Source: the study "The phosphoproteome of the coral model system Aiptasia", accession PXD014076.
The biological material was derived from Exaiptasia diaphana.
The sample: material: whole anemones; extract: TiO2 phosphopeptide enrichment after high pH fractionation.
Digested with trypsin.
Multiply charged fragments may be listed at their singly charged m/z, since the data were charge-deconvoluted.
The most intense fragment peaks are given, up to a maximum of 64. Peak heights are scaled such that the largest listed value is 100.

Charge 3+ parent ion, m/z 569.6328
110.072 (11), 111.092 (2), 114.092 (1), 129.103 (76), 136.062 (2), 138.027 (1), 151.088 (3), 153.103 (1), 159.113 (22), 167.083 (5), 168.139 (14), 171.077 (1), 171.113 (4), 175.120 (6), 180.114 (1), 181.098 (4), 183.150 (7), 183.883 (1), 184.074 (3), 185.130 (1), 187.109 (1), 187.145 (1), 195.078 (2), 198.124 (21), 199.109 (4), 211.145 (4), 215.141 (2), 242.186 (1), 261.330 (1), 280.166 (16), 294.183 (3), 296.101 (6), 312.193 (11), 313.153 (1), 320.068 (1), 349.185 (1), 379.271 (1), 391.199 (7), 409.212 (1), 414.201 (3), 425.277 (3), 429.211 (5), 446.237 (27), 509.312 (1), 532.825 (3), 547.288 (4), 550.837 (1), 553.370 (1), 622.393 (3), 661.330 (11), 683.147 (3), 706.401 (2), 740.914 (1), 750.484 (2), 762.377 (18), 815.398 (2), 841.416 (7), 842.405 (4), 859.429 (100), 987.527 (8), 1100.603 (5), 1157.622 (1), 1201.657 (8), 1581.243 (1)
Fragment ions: y1 +R 175.120 | y3 +SS 349.185 | y4 +P 446.237 | y5 +T 547.288 | y6 +N 661.330 | y7 +T 762.377 | y8 +P 859.429 | y9 +K 987.527 | y10 +L 1100.603 | y11 +T 1201.657 | y13^2 +PL 706.401 | b2 +KS[+79.9663] 296.101 | y4-17 429.211 | y8-18 841.416 | y8-17 842.405 | y14-98^2 740.914 | b2-98 198.124 | b5-98 509.312 | b6-98 622.393 | b7-98 750.484 | int(PT-28) 171.113 | int(PT-18) 181.098 | int(PL-28) 183.150 | int(LT-28) 187.145 | int(PT) 199.109 | int(PL) 211.145 | int(LT) 215.141 | int(LK) 242.186 | int(PLT-18) 294.183 | int(PLT) 312.193 | int(PTN) 313.153 | int(PTNT) 414.201 | int(PLTL) 425.277 | int(PLTLK) 553.370
Potential peptides:
* KS[+79.9663]PLTLKPTNTPSSR (0.99)
Modifications: phosphorylation on S2; Formula: C70H124N21O26P; Mass error: +0.1 ppm; Explained intensity: 60%; Bonds covered: 11 of 14; Order not shown by the fragments: K1-S2, P3-L4